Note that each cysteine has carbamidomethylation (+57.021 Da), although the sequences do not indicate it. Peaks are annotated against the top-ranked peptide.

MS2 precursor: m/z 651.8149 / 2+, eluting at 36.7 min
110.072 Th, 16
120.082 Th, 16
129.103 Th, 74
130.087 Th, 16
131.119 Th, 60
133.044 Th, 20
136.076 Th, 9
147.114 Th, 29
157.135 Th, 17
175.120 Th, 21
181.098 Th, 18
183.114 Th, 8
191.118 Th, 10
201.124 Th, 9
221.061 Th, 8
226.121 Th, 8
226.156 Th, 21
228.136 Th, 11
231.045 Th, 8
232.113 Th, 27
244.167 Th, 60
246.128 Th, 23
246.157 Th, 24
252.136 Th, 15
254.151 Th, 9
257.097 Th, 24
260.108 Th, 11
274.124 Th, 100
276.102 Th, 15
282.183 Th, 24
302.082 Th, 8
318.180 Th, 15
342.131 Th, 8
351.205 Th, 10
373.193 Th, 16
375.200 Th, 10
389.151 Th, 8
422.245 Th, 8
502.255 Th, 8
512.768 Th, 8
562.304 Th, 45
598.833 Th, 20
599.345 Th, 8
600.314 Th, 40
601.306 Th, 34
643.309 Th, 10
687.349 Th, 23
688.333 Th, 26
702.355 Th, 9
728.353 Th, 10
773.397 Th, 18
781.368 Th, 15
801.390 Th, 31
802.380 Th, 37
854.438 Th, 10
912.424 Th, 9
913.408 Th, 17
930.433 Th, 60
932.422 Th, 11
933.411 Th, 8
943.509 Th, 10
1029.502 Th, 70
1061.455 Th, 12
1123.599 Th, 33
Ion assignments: Imm-C(cam) = 133.044 | y1 = 175.120 | a2 = 246.128 | y2 = 246.157 | b2 = 274.124 | b3 = 373.193 | y3 = 375.200 | y5 = 600.314 | y6 = 687.349 | y7 = 802.380 | y8-H2O = 912.424 | y8-NH3 = 913.408 | y8 = 930.433 | y9 = 1029.502
Peptide call: LCVQN(deam)SPQEAR, weak; LCVQ(deam)NSPQEAR, very weak; LCVQNSPQ(deam)EAR, very weak
The doubt is over which residue is modified.
Source protein: Cleavage stimulation factor subunit 2 (CSTF2, P33240); Position in protein: 149-159; Taxon: Homo sapiens

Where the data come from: The sample is from Homo sapiens. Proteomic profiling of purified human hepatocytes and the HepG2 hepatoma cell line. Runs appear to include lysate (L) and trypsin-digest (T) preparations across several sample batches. The sample: method: Q Exactive, LC-MS/MS. Digestion: trypsin. The spectra were recorded with HCD fragmentation.